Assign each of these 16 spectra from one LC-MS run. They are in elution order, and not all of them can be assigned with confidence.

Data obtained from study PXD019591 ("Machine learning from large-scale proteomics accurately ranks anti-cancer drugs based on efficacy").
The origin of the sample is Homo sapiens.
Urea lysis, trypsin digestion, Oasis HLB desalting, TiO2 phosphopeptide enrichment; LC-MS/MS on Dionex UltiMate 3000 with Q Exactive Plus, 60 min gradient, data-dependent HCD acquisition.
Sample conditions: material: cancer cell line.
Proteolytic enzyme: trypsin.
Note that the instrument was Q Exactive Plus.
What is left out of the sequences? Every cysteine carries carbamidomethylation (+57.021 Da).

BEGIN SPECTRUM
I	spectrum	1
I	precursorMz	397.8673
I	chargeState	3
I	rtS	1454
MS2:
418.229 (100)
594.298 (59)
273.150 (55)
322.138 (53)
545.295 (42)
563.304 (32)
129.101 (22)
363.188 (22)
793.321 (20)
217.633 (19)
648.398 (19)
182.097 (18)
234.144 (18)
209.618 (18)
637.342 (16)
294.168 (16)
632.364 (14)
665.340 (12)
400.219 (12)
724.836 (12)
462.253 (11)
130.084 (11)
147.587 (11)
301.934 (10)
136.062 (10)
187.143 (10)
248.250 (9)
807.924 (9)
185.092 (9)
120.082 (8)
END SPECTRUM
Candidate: RHS[+79.9663]VTLPSSK, probability 98%
Peak assignments: 129.101 [y1-H2O+]; 130.084 [y1-NH3+]; 147.587 [b2++]; 182.097 [b3-H3PO4++]; 185.092 [PS internal]; 209.618 [y4++]; 234.144 [y2+]; 294.168 [b2+]; 322.138 [b5-H2O++]; 363.188 [b3-H3PO4+]; 400.219 [y4-H2O+]; 418.229 [y4+]; 462.253 [b4-H3PO4+]; 563.304 [b5-H3PO4+]; 632.364 [y6+]

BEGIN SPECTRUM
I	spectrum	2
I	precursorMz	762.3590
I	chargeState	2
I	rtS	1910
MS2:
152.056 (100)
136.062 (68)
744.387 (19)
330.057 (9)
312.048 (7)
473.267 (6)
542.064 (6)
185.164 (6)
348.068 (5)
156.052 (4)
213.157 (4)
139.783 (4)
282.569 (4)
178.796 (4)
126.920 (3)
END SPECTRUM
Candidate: VLTANS[+79.9663]NPSSPSAAK, probability 45%; else VLT[+79.9663]ANSNPSSPSAAK, probability 15%
The fragments leave the site open.
Peak assignments under the best match: 185.164 [a2+]; 213.157 [b2+]; 473.267 [y5+]; 744.387 [y8+]

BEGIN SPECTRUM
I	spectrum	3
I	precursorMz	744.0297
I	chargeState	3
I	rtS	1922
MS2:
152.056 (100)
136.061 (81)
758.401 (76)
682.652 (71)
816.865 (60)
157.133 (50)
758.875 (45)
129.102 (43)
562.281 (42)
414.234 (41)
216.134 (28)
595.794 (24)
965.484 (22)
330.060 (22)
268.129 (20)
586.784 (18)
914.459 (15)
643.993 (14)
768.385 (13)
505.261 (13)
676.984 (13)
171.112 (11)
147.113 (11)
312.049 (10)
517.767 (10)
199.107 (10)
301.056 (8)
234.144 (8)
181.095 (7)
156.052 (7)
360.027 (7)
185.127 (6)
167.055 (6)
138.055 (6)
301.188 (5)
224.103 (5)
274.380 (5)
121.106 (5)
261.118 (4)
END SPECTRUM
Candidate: ALPTSKPEGSLHSS[+79.9663]PVGPSSSK, probability 70%; else ALPTSKPEGSLHS[+79.9663]SPVGPSSSK, probability 20%
The fragments leave the site open.
Peak assignments under the best match: 129.102 [y1-H2O+]; 147.113 [y1+]; 157.133 [a2+]; 185.127 [b2+]; 216.134 [y2-H2O+]; 234.144 [y2+]; 414.234 [PTSK internal]; 505.261 [y5+]; 562.281 [y6+]; 682.652 [y20+++]; 758.401 [y8+]; 816.865 [y16++]; 914.459 [y10-H3PO4+]

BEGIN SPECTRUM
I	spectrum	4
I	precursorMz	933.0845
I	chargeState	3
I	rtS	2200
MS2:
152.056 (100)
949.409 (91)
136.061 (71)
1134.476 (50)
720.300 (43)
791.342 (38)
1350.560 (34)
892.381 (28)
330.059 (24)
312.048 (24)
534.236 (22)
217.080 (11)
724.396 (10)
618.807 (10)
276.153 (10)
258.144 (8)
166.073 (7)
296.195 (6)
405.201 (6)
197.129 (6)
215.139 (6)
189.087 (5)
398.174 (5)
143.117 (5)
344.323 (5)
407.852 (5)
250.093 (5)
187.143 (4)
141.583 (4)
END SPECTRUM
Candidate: LTVENS[+79.9663]PKQEAGISEGQGTAGEEEEK, probability 85%
Peak assignments: 187.143 [a2+]; 189.087 [SE-CO internal]; 197.129 [b2-H2O+]; 215.139 [b2+]; 217.080 [SE internal]; 258.144 [y2-H2O+]; 276.153 [y2+]; 296.195 [b3-H2O+]; 405.201 [y3+]; 534.236 [y4+]; 618.807 [b12-H3PO4++]; 720.300 [y6+]; 791.342 [y7+]; 892.381 [y8+]; 949.409 [y9+]; 1134.476 [y11+]; 1350.560 [y13+]

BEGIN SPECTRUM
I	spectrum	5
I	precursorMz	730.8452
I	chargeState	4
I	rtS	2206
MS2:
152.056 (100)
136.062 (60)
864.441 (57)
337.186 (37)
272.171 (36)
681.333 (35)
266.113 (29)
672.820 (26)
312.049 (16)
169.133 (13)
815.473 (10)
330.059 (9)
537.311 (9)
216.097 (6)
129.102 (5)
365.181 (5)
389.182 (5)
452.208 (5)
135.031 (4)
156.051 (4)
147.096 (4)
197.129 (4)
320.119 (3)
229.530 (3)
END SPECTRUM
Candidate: [-17.0265]-QGPVSQSATQQPVTADKQQGHEPVS[+79.9663]PR, probability 60%
Peak assignments: 266.113 [b3+]; 272.171 [y2+]; 337.186 [a4+]; 365.181 [b4+]; 452.208 [b5+]; 537.311 [y5-H3PO4+]; 864.441 [y16-H3PO4++]

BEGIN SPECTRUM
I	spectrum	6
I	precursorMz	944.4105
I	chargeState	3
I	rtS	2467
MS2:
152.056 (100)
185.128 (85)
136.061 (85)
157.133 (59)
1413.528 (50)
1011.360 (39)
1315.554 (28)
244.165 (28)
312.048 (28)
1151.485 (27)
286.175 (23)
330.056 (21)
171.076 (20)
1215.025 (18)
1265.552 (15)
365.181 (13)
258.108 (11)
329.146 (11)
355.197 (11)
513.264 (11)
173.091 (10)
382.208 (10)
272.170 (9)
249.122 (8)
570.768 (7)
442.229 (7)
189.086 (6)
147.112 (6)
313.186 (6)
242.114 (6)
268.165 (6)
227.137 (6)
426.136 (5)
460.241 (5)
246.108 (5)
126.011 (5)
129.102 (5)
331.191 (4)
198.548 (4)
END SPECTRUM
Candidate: LATSSASSQSHTFISSVESECHSS[+79.9663]PK, probability 65%; else LATSSASSQSHTFISSVESECHS[+79.9663]SPK, probability 15%; else LATSSASSQSHTFISSVES[+79.9663]ECHSSPK, probability 5%
The fragments leave the site open.
Peak assignments under the best match: 129.102 [y1-H2O+]; 147.112 [y1+]; 157.133 [a2+]; 171.076 [TS-H2O internal]; 173.091 [AT internal]; 185.128 [b2+]; 189.086 [TS internal]; 227.137 [y2-NH3+]; 244.165 [y2+]; 246.108 [SSA internal]; 249.122 [TF internal]; 268.165 [b3-H2O+]; 286.175 [b3+]; 313.186 [y3-H3PO4+]; 355.197 [b4-H2O+]; 442.229 [b5-H2O+]; 460.241 [b5+]; 513.264 [b6-H2O+]; 570.768 [b12-H2O++]; 1011.360 [y8+]; 1315.554 [y12-H3PO4+]; 1413.528 [y12+]

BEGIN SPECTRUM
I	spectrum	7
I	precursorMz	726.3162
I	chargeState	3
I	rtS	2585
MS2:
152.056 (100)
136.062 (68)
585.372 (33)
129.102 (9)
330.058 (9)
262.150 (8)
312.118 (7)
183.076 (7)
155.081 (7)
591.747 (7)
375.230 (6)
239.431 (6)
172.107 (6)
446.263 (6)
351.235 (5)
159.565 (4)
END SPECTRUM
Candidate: QAEMGTQEKS[+79.9663]PGTS[+79.9663]PLLSR, probability 40%; else QAEMGTQEKS[+79.9663]PGT[+79.9663]SPLLSR, probability 5%; else QAEMGTQEKSPGT[+79.9663]S[+79.9663]PLLSR, probability 5%
The fragments leave the site open.
Peak assignments under the best match: 172.107 [a2+]; 183.076 [b2-NH3+]; 262.150 [y2+]; 312.118 [b3-NH3+]; 375.230 [y3+]; 585.372 [y5+]

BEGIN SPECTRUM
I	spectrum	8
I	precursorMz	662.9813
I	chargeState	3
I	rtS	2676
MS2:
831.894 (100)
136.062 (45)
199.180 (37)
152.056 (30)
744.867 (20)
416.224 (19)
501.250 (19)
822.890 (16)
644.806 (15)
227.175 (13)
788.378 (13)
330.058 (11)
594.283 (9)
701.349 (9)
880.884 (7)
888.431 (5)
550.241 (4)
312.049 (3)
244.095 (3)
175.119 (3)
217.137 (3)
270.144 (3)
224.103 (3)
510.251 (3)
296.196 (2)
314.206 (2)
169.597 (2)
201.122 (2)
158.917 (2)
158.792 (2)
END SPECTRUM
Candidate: LLSSSLTADCSLRS[+79.9663]PSGR, probability 80%; else LLSSSLTADCS[+79.9663]LRSPSGR, probability 15%
The fragments leave the site open.
Peak assignments under the best match: 175.119 [y1+]; 199.180 [a2+]; 201.122 [LS internal]; 227.175 [b2+]; 296.196 [b3-H2O+]; 314.206 [b3+]; 416.224 [y4+]; 501.250 [y9-H3PO4++]; 550.241 [y9++]; 594.283 [y11-H3PO4++]; 644.806 [y12-H3PO4++]; 701.349 [y13-H3PO4++]; 744.867 [y14-H3PO4++]; 788.378 [y15-H3PO4++]; 831.894 [y16-H3PO4++]; 880.884 [y16++]; 888.431 [y17-H3PO4++]

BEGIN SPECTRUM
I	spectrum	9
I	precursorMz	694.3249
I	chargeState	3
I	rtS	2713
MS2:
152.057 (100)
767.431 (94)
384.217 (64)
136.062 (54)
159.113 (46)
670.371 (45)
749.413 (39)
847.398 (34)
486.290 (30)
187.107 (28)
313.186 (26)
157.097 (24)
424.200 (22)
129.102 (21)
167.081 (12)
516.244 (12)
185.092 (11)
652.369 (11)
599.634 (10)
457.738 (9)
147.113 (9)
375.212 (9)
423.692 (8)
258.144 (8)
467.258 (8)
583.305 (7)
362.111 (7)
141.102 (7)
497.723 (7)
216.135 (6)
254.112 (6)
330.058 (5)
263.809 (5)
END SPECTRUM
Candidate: VSPSKS[+79.9663]PSLSPS[+79.9663]PPSPLEK, probability 15%; else VSPSKSPSLS[+79.9663]PSPPS[+79.9663]PLEK, probability 15%; else VSPSKS[+79.9663]PSLSPSPPS[+79.9663]PLEK, probability 15%; else VSPSKSPSLS[+79.9663]PS[+79.9663]PPSPLEK, probability 10%
The fragments leave the site open.
Peak assignments under the best match: 129.102 [y1-H2O+]; 147.113 [y1+]; 157.097 [SP-CO internal]; 159.113 [a2+]; 167.081 [SP-H2O internal]; 185.092 [SP internal]; 187.107 [b2+]; 216.135 [SK internal]; 258.144 [y2-H2O+]; 313.186 [PSK internal]; 362.111 [PS[+79.9663]P internal]; 375.212 [y7-H2O++]; 384.217 [y7++]; 467.258 [y9-H3PO4++]; 486.290 [y4+]; 516.244 [y9++]; 652.369 [y6-H2O+]; 670.371 [y6+]; 749.413 [y7-H2O+]; 767.431 [y7+]

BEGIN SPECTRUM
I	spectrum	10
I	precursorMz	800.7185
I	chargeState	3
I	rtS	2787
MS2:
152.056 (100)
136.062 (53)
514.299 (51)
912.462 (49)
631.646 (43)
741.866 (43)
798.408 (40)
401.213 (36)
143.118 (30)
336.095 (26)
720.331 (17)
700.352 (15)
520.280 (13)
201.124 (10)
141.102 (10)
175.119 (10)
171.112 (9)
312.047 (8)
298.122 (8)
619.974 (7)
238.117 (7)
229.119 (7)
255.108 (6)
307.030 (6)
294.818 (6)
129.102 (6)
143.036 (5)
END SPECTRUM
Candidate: GIAPAS[+79.9663]PMLGNASNPNKADIPER, probability 90%
Peak assignments: 143.118 [a2+]; 171.112 [b2+]; 175.119 [y1+]; 201.124 [DI-CO internal]; 229.119 [DI internal]; 336.095 [PAS[+79.9663] internal]; 401.213 [y3+]; 514.299 [y4+]; 520.280 [y9++]; 720.331 [y20+++]; 741.866 [y14++]; 798.408 [y15++]; 912.462 [y17++]

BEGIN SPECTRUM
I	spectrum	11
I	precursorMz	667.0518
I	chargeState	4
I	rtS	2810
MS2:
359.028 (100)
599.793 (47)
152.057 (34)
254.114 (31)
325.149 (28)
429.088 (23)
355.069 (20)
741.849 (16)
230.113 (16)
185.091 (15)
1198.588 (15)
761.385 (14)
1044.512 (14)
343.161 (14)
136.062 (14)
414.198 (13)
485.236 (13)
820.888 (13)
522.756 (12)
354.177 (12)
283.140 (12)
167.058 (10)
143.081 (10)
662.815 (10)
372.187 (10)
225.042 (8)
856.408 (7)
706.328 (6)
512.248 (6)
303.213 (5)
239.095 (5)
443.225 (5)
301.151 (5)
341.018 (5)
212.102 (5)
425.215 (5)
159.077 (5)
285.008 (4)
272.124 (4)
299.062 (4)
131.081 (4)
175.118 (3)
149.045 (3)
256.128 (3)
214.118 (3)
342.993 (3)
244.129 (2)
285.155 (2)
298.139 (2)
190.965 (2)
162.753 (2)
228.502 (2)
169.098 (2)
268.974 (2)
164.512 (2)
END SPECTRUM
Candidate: [+42.0106]-AASAAAASAAAASAASGS[+79.9663]PGPGEGSAGGEKR, probability 95%
Peak assignments: 131.081 [AS-CO internal]; 143.081 [AA internal]; 159.077 [AS internal]; 175.118 [y1+]; 185.091 [b2+]; 212.102 [GPG internal]; 214.118 [AAA internal]; 230.113 [ASA internal]; 244.129 [a3+]; 254.114 [b3-H2O+]; 272.124 [b3+]; 285.155 [AAAA internal]; 301.151 [ASAA internal]; 303.213 [y2+]; 325.149 [b4-H2O+]; 343.161 [b4+]; 372.187 [y8-H2O++]; 414.198 [b5+]; 485.236 [b6+]; 522.756 [y11++]; 599.793 [y13++]; 662.815 [y15-H3PO4++]; 706.328 [y16-H3PO4++]; 741.849 [y17-H3PO4++]; 761.385 [y8+]; 820.888 [y19-H3PO4++]; 856.408 [b11+]; 1044.512 [y11+]; 1198.588 [y13+]

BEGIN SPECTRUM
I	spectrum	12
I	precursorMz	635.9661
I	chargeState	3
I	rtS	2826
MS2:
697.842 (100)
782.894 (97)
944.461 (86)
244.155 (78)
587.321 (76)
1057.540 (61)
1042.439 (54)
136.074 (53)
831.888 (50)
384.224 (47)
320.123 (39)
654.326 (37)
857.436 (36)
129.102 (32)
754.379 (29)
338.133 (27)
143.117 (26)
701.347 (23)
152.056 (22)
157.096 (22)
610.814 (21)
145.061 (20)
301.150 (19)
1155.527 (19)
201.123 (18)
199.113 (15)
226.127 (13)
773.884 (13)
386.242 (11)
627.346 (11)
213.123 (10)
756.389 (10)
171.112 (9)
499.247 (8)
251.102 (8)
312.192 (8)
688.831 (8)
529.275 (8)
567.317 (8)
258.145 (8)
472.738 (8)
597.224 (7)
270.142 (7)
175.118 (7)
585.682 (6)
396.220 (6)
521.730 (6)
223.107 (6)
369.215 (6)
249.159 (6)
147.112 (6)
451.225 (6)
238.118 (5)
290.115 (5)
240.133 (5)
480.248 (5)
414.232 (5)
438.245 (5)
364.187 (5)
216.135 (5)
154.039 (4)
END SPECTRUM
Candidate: SGVGLSSYLSTEKDAS[+79.9663]PK, probability 99%
Peak assignments: 129.102 [y1-H2O+]; 136.074 [Y immonium]; 143.117 [GL-CO internal]; 145.061 [b2+]; 147.112 [y1+]; 157.096 [y3-H3PO4++]; 171.112 [GL internal]; 201.123 [LS internal]; 216.135 [a3+]; 223.107 [SY-CO internal]; 240.133 [EK-H2O internal]; 251.102 [SY internal]; 258.145 [EK internal]; 290.115 [y5-H2O++]; 301.150 [b4+]; 320.123 [SSY-H2O internal]; 338.133 [SSY internal]; 364.187 [SYL internal]; 384.224 [y4-H3PO4+]; 386.242 [a5+]; 396.220 [b5-H2O+]; 414.232 [b5+]; 472.738 [y9-H3PO4++]; 499.247 [y5-H3PO4+]; 521.730 [y9++]; 529.275 [y10-H3PO4++]; 597.224 [y5+]; 610.814 [y11-H3PO4++]; 627.346 [y6-H3PO4+]; 654.326 [y12-H3PO4++]; 697.842 [y13-H3PO4++]; 754.379 [y14-H3PO4++]; 756.389 [y7-H3PO4+]; 782.894 [y15-H3PO4++]; 831.888 [y15++]; 857.436 [y8-H3PO4+]; 944.461 [y9-H3PO4+]; 1042.439 [y9+]; 1057.540 [y10-H3PO4+]; 1155.527 [y10+]

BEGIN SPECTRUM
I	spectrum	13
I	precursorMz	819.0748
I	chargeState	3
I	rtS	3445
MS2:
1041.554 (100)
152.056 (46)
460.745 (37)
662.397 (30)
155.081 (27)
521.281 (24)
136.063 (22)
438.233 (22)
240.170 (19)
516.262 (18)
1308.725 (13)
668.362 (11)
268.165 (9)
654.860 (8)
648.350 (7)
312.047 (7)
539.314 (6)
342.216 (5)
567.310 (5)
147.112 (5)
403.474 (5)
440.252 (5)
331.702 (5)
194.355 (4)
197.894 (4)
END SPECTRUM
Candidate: TPIQVESS[+79.9663]PQPGLPAGEQLEGLK, probability 70%; else TPIQVES[+79.9663]SPQPGLPAGEQLEGLK, probability 15%
The fragments leave the site open.
Peak assignments under the best match: 147.112 [y1+]; 268.165 [PGL internal]; 440.252 [b4+]; 521.281 [y10++]; 539.314 [b5+]; 567.310 [PIQVE internal]; 654.860 [y13++]; 668.362 [b6+]; 1041.554 [y10+]; 1308.725 [y13+]

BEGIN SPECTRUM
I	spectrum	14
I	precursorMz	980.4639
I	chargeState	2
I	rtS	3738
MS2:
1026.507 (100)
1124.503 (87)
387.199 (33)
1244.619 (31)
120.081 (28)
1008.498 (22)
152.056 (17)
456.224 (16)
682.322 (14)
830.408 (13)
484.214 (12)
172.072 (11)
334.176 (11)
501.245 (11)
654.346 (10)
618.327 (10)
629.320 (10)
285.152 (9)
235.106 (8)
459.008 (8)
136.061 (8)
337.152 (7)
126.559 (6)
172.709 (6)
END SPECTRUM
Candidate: GNISFVAFPVSNTNS[+79.9663]PTK, probability 60%; else GNISFVAFPVSNTNSPT[+79.9663]K, probability 20%; else GNISFVAFPVSNT[+79.9663]NSPTK, probability 10%
The fragments leave the site open.
Peak assignments under the best match: 120.081 [F immonium]; 172.072 [b2+]; 235.106 [SF internal]; 285.152 [b3+]; 334.176 [SFV internal]; 501.245 [b5-H2O+]; 618.327 [b6+]; 629.320 [y6-H3PO4+]; 830.408 [y8-H3PO4+]; 1026.507 [y10-H3PO4+]; 1124.503 [y10+]; 1244.619 [y12-H3PO4+]

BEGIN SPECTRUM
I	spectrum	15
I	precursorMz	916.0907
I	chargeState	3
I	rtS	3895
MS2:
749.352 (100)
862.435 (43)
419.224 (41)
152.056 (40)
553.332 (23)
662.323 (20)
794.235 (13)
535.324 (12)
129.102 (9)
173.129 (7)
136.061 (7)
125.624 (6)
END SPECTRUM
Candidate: VASIS[+79.9663]LPTSCASAGTQCLISGWGNTK, probability 20%; else VAS[+79.9663]ISLPTSCASAGTQCLISGWGNTK, probability 15%; else VASISLPTSCAS[+79.9663]AGTQCLISGWGNTK, probability 5%; else VASISLPTS[+79.9663]CASAGTQCLISGWGNTK, probability 5%
The fragments leave the site open.
Peak assignments under the best match: 129.102 [y1-H2O+]; 419.224 [y4+]; 553.332 [b6-H3PO4+]; 662.323 [y6+]; 749.352 [y7+]; 862.435 [y8+]

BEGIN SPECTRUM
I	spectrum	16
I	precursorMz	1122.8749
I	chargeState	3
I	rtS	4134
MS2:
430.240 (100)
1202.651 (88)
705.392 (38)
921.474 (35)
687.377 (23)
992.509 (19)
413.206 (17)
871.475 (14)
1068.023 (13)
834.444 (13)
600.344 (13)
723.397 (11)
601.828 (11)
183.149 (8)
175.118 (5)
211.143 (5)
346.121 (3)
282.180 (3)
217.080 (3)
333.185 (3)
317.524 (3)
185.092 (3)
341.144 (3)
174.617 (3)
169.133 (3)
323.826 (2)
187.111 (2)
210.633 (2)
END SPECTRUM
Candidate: VSTS[+79.9663]PVGLPSIDPSGSSPSSSSAPLASFSGIPGTR, probability 35%; else VSTSPVGLPSIDPSGSS[+79.9663]PSSSSAPLASFSGIPGTR, probability 15%; else VST[+79.9663]SPVGLPSIDPSGSSPSSSSAPLASFSGIPGTR, probability 5%; else VSTSPVGLPSIDPSGSSPSSS[+79.9663]SAPLASFSGIPGTR, probability 5%
The fragments leave the site open.
Peak assignments under the best match: 175.118 [y1+]; 183.149 [LP-CO internal]; 185.092 [PS internal]; 211.143 [LP internal]; 282.180 [APL internal]; 333.185 [y3+]; 430.240 [y4+]; 600.344 [y6+]; 601.828 [y12++]; 687.377 [y7+]; 723.397 [b8-H3PO4+]; 834.444 [y8+]; 921.474 [y9+]; 992.509 [y10+]; 1202.651 [y12+]